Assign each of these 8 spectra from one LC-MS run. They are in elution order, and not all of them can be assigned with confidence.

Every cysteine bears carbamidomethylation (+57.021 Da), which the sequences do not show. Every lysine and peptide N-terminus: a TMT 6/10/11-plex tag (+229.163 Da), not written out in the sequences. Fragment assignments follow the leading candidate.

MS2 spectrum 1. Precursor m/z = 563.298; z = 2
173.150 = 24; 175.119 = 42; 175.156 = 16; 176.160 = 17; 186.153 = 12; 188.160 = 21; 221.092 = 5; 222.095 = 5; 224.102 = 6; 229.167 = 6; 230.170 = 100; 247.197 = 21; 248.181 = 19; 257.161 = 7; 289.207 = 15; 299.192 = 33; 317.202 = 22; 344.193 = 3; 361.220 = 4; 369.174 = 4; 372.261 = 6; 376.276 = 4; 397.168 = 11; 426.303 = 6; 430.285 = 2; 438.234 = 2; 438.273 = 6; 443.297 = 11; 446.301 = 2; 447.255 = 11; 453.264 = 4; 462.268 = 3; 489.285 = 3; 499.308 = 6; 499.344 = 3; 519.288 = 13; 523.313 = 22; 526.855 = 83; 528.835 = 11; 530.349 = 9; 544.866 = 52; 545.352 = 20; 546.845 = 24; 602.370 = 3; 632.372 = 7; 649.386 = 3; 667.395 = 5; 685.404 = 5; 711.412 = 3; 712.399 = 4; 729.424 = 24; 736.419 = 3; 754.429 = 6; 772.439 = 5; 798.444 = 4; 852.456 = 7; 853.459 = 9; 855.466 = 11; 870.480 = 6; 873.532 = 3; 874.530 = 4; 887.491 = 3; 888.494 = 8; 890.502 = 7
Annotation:
| m/z | ion |
|---|---|
| 175.119 | y1 +R |
| 361.220 | y3 +SV |
| 462.268 | y4 +T |
| 519.288 | y5 +G |
| 632.372 | y6 +L |
| 729.424 | y7 +P |
| 397.168 | b1 +S[+79.9663] |
| 257.161 | y2-NH3 |
| 344.193 | y3-NH3 |
| 711.412 | y7-H2O |
| 712.399 | y7-NH3 |
| 667.395 | b5-H3PO4 |
| 754.429 | b6-H3PO4 |
| 369.174 | a1 |
| 230.170 | cleaved tag |
Likeliest peptide: S[+79.9663]PLGTSVR
Confidence: 99%
Competing matches: none
Calculated monoisotopic mass: 1124.5794 Da; Measured neutral mass: 1124.581 Da

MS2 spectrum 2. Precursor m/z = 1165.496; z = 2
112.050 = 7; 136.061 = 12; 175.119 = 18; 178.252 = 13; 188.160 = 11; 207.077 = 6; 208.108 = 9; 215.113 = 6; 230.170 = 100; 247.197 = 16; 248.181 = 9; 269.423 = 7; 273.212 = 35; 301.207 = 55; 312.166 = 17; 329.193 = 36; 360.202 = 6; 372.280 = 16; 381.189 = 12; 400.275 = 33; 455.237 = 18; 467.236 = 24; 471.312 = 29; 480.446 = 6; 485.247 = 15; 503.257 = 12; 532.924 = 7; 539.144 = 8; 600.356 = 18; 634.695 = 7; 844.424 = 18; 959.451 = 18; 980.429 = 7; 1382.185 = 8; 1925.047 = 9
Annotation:
| m/z | ion |
|---|---|
| 175.119 | y1 +R |
| 329.193 | y3 +PG |
| 503.257 | y5 +SS |
| 301.207 | b1 +A |
| 400.275 | b2 +V |
| 471.312 | b3 +A |
| 600.356 | b4 +E |
| 844.424 | b6 +ED |
| 959.451 | b7 +N[+0.9840] |
| 215.113 | y2-NH3 |
| 312.166 | y3-NH3 |
| 485.247 | y5-H2O |
| 273.212 | a1 |
| 372.280 | a2 |
| 230.170 | cleaved tag |
Likeliest peptide: AVAEEDN[+0.9840]GS[+79.9663]IGEETDSSPGR
Confidence: 90%
Competing matches: none
Calculated monoisotopic mass: 2328.9798 Da; Measured neutral mass: 2328.977 Da

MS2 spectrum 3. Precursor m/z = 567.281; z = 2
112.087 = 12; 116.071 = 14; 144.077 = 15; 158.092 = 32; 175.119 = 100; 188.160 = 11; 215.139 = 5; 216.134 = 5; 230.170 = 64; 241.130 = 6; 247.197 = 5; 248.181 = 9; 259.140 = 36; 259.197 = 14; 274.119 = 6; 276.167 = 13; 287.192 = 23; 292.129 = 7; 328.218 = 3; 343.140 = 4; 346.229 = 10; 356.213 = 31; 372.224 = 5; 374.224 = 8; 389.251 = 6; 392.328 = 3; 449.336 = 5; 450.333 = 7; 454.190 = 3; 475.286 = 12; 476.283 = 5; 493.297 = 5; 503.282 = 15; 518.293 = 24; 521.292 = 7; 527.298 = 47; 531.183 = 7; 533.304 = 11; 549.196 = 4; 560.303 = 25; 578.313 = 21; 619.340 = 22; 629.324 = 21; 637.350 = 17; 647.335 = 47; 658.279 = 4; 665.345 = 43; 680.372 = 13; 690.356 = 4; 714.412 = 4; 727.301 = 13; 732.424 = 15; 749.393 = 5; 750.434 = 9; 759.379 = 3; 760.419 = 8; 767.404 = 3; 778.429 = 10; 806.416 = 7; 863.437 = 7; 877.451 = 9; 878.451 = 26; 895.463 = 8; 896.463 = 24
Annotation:
| m/z | ion |
|---|---|
| 175.119 | y1 +R |
| 276.167 | y2 +T |
| 389.251 | y3 +I |
| 476.283 | y4 +S |
| 533.304 | y5 +G |
| 680.372 | y6 +F |
| 287.192 | b1 +G |
| 454.190 | b2 +S[+79.9663] |
| 658.279 | b4 +FG |
| 158.092 | y1-NH3 |
| 259.140 | y2-NH3 |
| 372.224 | y3-NH3 |
| 749.393 | y7-H3PO4 |
| 356.213 | b2-H3PO4 |
| 503.282 | b3-H3PO4 |
| 560.303 | b4-H3PO4 |
| 647.335 | b5-H3PO4 |
| 727.301 | b5-H2O |
| 760.419 | b6-H3PO4 |
| 259.197 | a1 |
| 518.293 | p-H3PO4^2 |
| 215.139 | int(IT) |
| 274.119 | int(FGS-H2O) |
| 292.129 | int(FGS) |
| 112.087 | imm. R-NH3 |
| 230.170 | cleaved tag |
Likeliest peptide: GS[+79.9663]FGSITR
Confidence: 99%
Competing matches: none
Calculated monoisotopic mass: 1132.5481 Da; Measured neutral mass: 1132.547 Da

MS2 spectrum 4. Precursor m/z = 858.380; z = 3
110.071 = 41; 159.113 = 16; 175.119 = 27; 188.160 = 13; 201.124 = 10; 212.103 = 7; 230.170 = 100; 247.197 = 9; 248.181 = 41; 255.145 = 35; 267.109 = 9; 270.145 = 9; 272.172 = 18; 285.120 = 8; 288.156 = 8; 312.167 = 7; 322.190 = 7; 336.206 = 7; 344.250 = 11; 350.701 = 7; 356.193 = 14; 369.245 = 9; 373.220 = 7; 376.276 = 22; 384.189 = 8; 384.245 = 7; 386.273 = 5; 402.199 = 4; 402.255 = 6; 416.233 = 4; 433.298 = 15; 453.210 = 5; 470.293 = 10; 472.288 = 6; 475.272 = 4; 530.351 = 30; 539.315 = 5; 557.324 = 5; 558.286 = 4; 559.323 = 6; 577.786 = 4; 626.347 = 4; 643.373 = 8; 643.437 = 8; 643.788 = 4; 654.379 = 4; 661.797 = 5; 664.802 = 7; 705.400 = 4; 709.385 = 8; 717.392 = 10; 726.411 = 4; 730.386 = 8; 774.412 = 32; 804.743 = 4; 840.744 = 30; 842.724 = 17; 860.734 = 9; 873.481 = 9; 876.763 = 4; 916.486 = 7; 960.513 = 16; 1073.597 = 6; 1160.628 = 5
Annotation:
| m/z | ion |
|---|---|
| 175.119 | y1 +R |
| 272.172 | y2 +P |
| 373.220 | y3 +T |
| 472.288 | y4 +V |
| 559.323 | y5 +S |
| 717.392 | y7 +GT |
| 774.412 | y8 +G |
| 873.481 | y9 +V |
| 960.513 | y10 +S |
| 1073.597 | y11 +L |
| 1160.628 | y12 +S |
| 386.273 | b1 +R |
| 255.145 | y2-NH3 |
| 356.193 | y3-NH3 |
| 470.293 | b2-NH3 |
| 557.324 | b3-NH3 |
| 643.373 | b4-H3PO4 |
| 322.190 | b4-H3PO4^2 |
| 270.145 | int(SLS-H2O) |
| 288.156 | int(SLS) |
| 230.170 | cleaved tag |
Likeliest peptide: RTSS[+79.9663]TCS[+79.9663]NESLSVGGTSVTPR at M+1
Confidence: 45%
Competing matches: RTSS[+79.9663]T[+79.9663]CSNESLSVGGTSVTPR at M+1 (confidence 20%); RTS[+79.9663]STCS[+79.9663]NESLSVGGTSVTPR at M+1 (confidence 15%); RTS[+79.9663]ST[+79.9663]CSNESLSVGGTSVTPR at M+1 (confidence 5%)
Measured neutral mass: 2572.118 Da (M+1 peak)

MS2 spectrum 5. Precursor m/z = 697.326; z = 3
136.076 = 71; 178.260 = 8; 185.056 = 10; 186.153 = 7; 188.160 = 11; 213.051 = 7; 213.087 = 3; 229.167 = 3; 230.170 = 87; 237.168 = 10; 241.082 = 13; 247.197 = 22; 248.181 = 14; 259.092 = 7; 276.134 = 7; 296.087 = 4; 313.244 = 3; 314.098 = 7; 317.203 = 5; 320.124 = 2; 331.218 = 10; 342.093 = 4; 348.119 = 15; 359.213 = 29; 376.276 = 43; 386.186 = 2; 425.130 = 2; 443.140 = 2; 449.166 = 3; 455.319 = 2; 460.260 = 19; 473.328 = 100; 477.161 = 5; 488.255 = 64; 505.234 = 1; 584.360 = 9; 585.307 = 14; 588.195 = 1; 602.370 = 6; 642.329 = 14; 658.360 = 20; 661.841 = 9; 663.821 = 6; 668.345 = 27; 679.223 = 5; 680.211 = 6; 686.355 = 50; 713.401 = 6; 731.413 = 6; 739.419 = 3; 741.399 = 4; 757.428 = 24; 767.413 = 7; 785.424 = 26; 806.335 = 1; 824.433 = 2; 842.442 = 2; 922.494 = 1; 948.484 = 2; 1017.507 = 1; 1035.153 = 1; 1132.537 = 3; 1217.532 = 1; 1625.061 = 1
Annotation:
| m/z | ion |
|---|---|
| 376.276 | y1 +K |
| 473.328 | y2 +P |
| 237.168 | y2^2 |
| 602.370 | y3 +E |
| 731.413 | y4 +E |
| 359.213 | b1 +E |
| 488.255 | b2 +E |
| 585.307 | b3 +P |
| 686.355 | b4 +T |
| 785.424 | b5 +V |
| 948.484 | b6 +Y |
| 455.319 | y2-H2O |
| 584.360 | y3-H2O |
| 713.401 | y4-H2O |
| 842.442 | y5-H2O |
| 668.345 | b4-H2O |
| 767.413 | b5-H2O |
| 1017.507 | b7-H3PO4 |
| 1132.537 | b8-H3PO4 |
| 331.218 | a1 |
| 460.260 | a2 |
| 658.360 | a4 |
| 757.428 | a5 |
| 241.082 | int(EE-H2O) |
| 259.092 | int(EE) |
| 136.076 | imm. Y |
| 230.170 | cleaved tag |
Likeliest peptide: EEPTVYS[+79.9663]DEEEPK
Confidence: 99%
Competing matches: none
Calculated monoisotopic mass: 2088.9546 Da; Measured neutral mass: 2088.956 Da

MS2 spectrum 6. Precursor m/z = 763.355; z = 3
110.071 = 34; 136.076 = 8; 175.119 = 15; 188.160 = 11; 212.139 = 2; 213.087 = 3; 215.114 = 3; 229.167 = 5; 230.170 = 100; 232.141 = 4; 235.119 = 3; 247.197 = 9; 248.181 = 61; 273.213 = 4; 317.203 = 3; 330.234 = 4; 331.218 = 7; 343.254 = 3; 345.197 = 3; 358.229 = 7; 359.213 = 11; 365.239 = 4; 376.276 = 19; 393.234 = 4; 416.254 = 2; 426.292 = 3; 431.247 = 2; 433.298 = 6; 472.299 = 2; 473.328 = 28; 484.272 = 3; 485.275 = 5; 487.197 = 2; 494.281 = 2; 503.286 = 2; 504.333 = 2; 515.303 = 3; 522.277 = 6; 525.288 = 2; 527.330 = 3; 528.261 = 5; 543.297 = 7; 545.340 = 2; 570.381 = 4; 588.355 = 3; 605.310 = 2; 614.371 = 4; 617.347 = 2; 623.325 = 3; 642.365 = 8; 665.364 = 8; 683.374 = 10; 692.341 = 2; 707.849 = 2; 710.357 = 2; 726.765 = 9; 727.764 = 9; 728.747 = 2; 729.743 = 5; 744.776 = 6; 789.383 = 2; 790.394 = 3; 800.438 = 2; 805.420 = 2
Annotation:
| m/z | ion |
|---|---|
| 175.119 | y1 +R |
| 232.141 | y2 +G |
| 393.234 | b1 +Y |
| 522.277 | b2 +E |
| 623.325 | b3 +T |
| 710.357 | b4 +S |
| 215.114 | y2-NH3 |
| 527.330 | y5-H3PO4 |
| 805.420 | y7-H3PO4 |
| 605.310 | b3-H2O |
| 692.341 | b4-H2O |
| 365.239 | a1 |
| 494.281 | a2 |
| 136.076 | imm. Y |
| 230.170 | cleaved tag |
Likeliest peptide: YETSSTSAGDRYDS[+79.9663]LLGR at M+1
Confidence: 50%
Competing matches: YETSS[+79.9663]TSAGDRYDSLLGR at M+1 (confidence 15%); YETSSTS[+79.9663]AGDRYDSLLGR at M+1 (confidence 10%); YETSST[+79.9663]SAGDRYDSLLGR at M+1 (confidence 10%)
Measured neutral mass: 2287.043 Da (M+1 peak)

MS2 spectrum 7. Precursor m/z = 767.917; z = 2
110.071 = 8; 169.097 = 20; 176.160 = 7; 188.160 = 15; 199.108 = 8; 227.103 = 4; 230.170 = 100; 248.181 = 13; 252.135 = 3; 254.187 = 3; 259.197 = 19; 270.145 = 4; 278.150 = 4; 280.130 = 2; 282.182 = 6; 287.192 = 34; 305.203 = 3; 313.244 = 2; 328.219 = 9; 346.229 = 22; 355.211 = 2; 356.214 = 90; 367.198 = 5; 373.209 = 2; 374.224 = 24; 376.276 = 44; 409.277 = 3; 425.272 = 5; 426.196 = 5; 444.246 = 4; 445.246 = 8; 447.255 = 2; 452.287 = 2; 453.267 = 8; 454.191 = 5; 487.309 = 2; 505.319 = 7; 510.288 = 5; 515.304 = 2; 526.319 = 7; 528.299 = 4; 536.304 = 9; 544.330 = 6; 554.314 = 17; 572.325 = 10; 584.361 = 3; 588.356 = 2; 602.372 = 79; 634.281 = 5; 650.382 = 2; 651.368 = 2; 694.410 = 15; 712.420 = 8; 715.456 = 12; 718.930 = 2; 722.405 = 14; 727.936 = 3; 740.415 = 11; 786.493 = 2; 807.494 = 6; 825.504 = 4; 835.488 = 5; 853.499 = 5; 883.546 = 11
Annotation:
| m/z | ion |
|---|---|
| 376.276 | y1 +K |
| 505.319 | y2 +E |
| 602.372 | y3 +P |
| 715.456 | y4 +L |
| 786.493 | y5 +A |
| 883.546 | y6 +P |
| 287.192 | b1 +G |
| 454.191 | b2 +S[+79.9663] |
| 487.309 | y2-H2O |
| 584.361 | y3-H2O |
| 356.214 | b2-H3PO4 |
| 453.267 | b3-H3PO4 |
| 554.314 | b4-H3PO4 |
| 634.281 | b4-H2O |
| 651.368 | b5-H3PO4 |
| 722.405 | b6-H3PO4 |
| 835.488 | b7-H3PO4 |
| 259.197 | a1 |
| 426.196 | a2 |
| 718.930 | p-H3PO4^2 |
| 169.097 | int(PA) |
| 199.108 | int(PT) |
| 227.103 | int(PE) |
| 252.135 | int(TPA-H2O) |
| 270.145 | int(TPA) |
| 282.182 | int(PAL) |
| 367.198 | int(PTPA) |
| 230.170 | cleaved tag |
Likeliest peptide: GS[+79.9663]PTPALPEK
Confidence: 95%
Competing matches: none
Calculated monoisotopic mass: 1533.8210 Da; Measured neutral mass: 1533.819 Da

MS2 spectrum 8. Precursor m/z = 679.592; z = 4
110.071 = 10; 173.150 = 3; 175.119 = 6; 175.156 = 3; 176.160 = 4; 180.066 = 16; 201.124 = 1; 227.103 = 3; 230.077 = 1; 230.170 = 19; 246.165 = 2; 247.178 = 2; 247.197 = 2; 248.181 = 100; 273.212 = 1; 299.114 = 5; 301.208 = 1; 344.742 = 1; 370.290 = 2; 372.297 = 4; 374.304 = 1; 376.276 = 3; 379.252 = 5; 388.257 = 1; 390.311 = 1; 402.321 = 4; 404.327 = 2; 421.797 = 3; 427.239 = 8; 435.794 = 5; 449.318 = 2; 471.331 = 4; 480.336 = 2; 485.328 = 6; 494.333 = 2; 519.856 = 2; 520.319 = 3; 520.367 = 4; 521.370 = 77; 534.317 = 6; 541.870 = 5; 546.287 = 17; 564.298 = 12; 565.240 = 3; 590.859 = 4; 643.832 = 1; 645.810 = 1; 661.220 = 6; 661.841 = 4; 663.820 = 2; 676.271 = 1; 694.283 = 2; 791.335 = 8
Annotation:
| m/z | ion |
|---|---|
| 175.119 | y1 +R |
| 565.240 | y4 +TCE |
| 694.283 | y5 +E |
| 791.335 | y6 +P |
| 344.742 | b2^2 +KT |
| 534.317 | b5^2 +S[+79.9663]LV |
| 590.859 | b6^2 +I |
| 676.271 | y5-H2O |
| 379.252 | b3-H3PO4^2 |
| 435.794 | b4-H3PO4^2 |
| 485.328 | b5-H3PO4^2 |
| 541.870 | b6-H3PO4^2 |
| 230.170 | cleaved tag |
Likeliest peptide: KTS[+79.9663]LVIVESADNQPETCER at M+1
Confidence: 70%
Competing matches: KT[+79.9663]SLVIVESADNQPETCER at M+1 (confidence 15%)
Measured neutral mass: 2714.339 Da (M+1 peak)

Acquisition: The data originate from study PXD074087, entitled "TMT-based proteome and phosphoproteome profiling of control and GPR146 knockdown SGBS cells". Taxonomy: Homo sapiens. The study asks how the orphan receptor GPR146 shapes protein abundance and phosphorylation signalling in human SGBS preadipocytes. Control and GPR146 knockdown cells (three replicates each) were multiplexed with TMT6plex and analysed as total proteome input and as TiO2-enriched phosphopeptides, each fractionated by high-pH reversed phase. Urea lysis, TCEP/chloroacetamide, Lys-C/trypsin digestion, HLB desalting; TiO2 phosphopeptide enrichment; TMT6plex labelling, pooling, high-pH RP fractionation; nLC1000 with 50 cm EasySpray C18, 70 min gradient, Orbitrap Fusion Lumos DDA positive mode, HCD. Digest: trypsin. The measurements used Orbitrap Fusion Lumos as the mass spectrometer and HCD for fragmentation.